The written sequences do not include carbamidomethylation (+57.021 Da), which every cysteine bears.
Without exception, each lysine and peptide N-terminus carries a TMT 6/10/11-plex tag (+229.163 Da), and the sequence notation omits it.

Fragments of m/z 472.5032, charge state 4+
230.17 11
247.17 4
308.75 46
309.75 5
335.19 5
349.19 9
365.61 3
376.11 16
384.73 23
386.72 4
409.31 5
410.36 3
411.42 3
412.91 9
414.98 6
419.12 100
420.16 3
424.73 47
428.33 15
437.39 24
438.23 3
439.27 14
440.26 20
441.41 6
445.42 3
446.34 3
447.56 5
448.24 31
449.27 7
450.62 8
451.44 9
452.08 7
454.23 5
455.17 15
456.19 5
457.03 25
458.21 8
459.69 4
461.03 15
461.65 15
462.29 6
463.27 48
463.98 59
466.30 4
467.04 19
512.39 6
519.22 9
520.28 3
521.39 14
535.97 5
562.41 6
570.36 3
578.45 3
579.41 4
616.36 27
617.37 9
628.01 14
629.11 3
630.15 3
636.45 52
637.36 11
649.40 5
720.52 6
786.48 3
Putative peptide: KGHSSDSNPAICR
Confidence: almost certain, 99%
Molecular formula: C72[13C]8H133N23[15N]2O25S
Error: +0.1 ppm
Matched intensity: 34%
Backbone bonds with an ion: 7 of 12
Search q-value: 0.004
Protein match: RRP12-like protein (RRP12, Q5JTH9)
Location: 20-32
Observed mass: 1885.984 Da
Order not fixed by the main ion series: K1-S5, C12-R13
Fragment assignments:
308.75: y5++
335.19: y2
424.73: b8+++
448.24: y3
449.27: y3 M+1
457.03: b9+++
467.04: y8++
519.22: y4
520.28: y4 M+1
535.97: b6++
579.41: b7++
616.36: y5
617.37: y5 M+1
636.45: b8++
720.52: b10++

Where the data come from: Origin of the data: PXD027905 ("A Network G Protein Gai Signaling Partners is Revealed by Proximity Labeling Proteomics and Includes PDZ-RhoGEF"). The sample analysed here came from Homo sapiens. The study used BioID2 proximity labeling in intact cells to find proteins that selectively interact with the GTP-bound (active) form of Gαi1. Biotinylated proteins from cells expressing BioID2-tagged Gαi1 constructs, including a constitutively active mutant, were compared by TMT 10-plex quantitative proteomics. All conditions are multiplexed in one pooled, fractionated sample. Protease for the digest: trypsin. Tandem mass spectra were obtained on Orbitrap Fusion by means of CID fragmentation. Fragment masses are of low resolution, good to about 0.5 m/z.